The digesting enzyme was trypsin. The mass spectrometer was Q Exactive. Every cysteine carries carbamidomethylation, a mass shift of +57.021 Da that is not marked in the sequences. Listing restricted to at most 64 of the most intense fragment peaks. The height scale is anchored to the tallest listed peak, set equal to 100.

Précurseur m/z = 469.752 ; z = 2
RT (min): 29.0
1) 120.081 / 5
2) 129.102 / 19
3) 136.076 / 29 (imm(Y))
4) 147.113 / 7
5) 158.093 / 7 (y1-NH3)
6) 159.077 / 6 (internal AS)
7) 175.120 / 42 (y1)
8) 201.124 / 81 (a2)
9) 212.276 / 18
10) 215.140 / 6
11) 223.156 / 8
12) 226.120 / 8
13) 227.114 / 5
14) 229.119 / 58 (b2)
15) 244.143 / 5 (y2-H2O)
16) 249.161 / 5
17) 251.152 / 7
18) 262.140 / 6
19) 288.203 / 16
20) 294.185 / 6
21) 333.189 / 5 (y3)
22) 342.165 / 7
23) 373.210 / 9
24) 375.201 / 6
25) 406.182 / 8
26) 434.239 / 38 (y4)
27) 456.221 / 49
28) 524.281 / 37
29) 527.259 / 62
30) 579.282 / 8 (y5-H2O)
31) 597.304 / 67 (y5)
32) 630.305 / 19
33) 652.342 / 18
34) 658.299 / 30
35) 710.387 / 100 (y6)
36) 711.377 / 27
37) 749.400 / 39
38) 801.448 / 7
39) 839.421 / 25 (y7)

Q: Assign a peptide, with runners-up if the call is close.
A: VELYTASR
Assignment confidence: 0.99

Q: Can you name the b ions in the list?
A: b2.